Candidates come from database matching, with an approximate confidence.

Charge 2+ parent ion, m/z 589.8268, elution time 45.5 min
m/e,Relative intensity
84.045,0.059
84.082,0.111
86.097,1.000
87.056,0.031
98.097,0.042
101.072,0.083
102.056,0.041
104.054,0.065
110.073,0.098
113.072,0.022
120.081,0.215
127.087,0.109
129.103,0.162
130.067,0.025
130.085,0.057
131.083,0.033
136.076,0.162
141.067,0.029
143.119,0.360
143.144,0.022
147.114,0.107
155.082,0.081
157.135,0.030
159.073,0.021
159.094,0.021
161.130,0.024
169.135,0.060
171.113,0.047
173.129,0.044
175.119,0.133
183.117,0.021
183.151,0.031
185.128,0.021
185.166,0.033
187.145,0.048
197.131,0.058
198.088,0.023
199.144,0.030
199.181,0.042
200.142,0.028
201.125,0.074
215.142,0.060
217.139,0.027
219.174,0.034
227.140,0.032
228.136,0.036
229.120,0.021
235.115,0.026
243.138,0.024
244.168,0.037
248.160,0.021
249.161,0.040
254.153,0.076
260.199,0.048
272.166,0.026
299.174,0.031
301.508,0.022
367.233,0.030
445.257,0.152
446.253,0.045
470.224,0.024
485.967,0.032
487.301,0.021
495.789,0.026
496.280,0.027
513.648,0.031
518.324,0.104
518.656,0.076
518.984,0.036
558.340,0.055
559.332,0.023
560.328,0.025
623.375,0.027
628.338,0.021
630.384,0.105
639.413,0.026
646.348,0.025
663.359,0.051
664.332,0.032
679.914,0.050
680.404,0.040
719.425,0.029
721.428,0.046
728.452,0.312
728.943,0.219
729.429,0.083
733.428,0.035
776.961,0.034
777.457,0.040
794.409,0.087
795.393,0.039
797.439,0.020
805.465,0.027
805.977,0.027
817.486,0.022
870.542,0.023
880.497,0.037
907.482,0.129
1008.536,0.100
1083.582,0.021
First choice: (+57.02)-ITLMFNNLR - weak, 50%
Peaks accounted for:
  86.097 Imm-L/I
  143.119 a1
  120.081 Imm-F
  175.119 y1
  907.482 y7
  1008.536 y8
  794.409 y6
  254.153 b2-H2O
  104.054 Imm-M
  663.359 b5
  171.113 b1
  244.168 a2
  87.056 Imm-N
  367.233 b3-H2O
  272.166 b2

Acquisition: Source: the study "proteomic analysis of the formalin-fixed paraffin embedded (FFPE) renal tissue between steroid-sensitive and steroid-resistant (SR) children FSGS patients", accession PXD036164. The sample derives from Homo sapiens. Sample conditions: material: kidney biopsy, formalin-fixed paraffin-embedded; clinical group: focal segmental glomerulosclerosis (children). The protease here was trypsin. The mass spectrometer used was Q Exactive HF, with HCD as the fragmentation method.